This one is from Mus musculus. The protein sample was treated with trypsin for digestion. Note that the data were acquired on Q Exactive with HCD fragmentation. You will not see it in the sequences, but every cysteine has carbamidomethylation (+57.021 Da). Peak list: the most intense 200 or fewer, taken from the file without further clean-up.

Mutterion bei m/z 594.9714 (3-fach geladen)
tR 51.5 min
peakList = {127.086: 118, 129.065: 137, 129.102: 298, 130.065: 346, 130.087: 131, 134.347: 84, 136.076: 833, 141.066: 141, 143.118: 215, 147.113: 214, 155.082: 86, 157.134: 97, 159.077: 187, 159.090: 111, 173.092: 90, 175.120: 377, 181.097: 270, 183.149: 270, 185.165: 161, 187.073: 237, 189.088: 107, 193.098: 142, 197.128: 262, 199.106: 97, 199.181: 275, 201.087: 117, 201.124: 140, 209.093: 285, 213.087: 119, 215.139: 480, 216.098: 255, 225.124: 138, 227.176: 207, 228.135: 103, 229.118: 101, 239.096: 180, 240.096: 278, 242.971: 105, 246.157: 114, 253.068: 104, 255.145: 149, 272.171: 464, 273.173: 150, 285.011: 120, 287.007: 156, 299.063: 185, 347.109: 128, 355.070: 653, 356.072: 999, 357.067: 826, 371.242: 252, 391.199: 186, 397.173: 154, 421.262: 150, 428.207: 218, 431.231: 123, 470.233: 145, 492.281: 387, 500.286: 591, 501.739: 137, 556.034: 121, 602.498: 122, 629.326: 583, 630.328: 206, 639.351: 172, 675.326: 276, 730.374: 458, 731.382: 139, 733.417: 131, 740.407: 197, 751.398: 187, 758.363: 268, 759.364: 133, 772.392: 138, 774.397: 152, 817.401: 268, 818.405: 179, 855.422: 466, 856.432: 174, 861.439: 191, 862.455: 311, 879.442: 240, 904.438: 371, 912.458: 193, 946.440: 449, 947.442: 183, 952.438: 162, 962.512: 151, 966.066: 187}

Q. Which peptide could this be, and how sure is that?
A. GLLHGWSQSSTEEVPR
Estimated probability: 99%
Not ruled out: none

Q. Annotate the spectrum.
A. [(500.286, "y4"), (629.326, "y5"), (272.171, "y2"), (730.374, "y6"), (175.120, "y1"), (904.438, "y8"), (817.401, "y7"), (371.242, "y3"), (879.442, "b8"), (143.118, "a2"), (630.328, "y5 M+1"), (861.439, "b8-H2O"), (751.398, "b7"), (818.405, "y7 M+1"), (273.173, "y2 M+1"), (421.262, "b4"), (255.145, "y2-NH3"), (731.382, "y6 M+1"), (159.090, "Imm-W")]